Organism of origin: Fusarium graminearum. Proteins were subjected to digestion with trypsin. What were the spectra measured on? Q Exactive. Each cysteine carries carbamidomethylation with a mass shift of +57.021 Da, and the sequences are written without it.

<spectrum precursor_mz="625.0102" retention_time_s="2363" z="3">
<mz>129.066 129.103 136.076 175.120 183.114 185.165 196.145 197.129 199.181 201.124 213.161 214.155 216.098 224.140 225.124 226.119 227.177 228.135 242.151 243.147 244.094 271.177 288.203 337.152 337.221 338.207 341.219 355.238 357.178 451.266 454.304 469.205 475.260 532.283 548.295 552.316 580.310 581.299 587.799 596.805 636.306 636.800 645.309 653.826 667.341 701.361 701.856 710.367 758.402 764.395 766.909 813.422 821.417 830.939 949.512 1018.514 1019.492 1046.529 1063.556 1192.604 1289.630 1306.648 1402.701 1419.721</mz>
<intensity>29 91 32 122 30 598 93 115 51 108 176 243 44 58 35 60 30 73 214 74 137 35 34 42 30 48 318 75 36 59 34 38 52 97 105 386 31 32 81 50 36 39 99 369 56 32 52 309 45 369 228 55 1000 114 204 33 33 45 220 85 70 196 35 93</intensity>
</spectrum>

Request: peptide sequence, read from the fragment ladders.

Precursor m/z = 625.0102, charge = 3+, neutral mass = 1872.009 Da.

y series, reading in from the C-terminus, initial value water plus a proton (19.018):
y1 175.120: +156.102 = R
y2 288.203: +113.083 = L/I
y3 451.266: +163.063 = Y
y4 552.316: +101.050 = T
y5 667.341: +115.025 = D
y6 764.395: +97.054 = P
y7 821.417: +57.022 = G
y8 949.512: +128.095 = K
y9 1063.556: +114.044 = N
y10 1192.604: +129.048 = E
y11 1306.648: +114.044 = N
y12 1419.721: +113.073 = L/I
What is left from the last y ion to MH+: 453.30 = unidentified residues

Series: b; read from: N-terminus; start: a proton (1.007):
b2 213.161: +212.154 = a mass that would fit L/I + V
b3 341.219: +128.058 = Q
b4 454.304: +113.085 = L/I

So far the sequence reads <212.154>QLLNENKGPDTYLR, with masses in place of the unread parts. L = Leu or Ile.

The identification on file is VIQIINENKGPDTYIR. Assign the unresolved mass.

212.154: VI, 212.152 by calculation
Its calculated mass is 1872.011 Da, and the precursor gives 1872.009.

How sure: confident, 99%
Explained peaks: 175.120 [y1], 288.203 [y2], 451.266 [y3], 552.316 [y4], 667.341 [y5], 764.395 [y6], 821.417 [y7], 949.512 [y8], 475.260 [y8^2], 1063.556 [y9], 532.283 [y9^2], 1192.604 [y10], 596.805 [y10^2], 1306.648 [y11], 653.826 [y11^2], 1419.721 [y12], 710.367 [y12^2], 766.909 [y13^2], 830.939 [y14^2], 213.161 [b2], 341.219 [b3], 454.304 [b4], 271.177 [y2-NH3], 1046.529 [y9-NH3], 587.799 [y10-H2O^2], 645.309 [y11-NH3^2], 1402.701 [y12-NH3], 701.361 [y12-H2O^2], 701.856 [y12-NH3^2], 758.402 [y13-NH3^2], 185.165 [a2], 199.181 [internal II-CO], 214.155 [internal IQ-CO], 216.098 [internal NE-CO], 227.177 [internal II], 228.135 [internal IN], 242.151 [internal IQ], 243.147 [internal NK], 244.094 [internal NE], 355.238 [internal IQI], 357.178 [internal INE], 136.076 [immonium Y]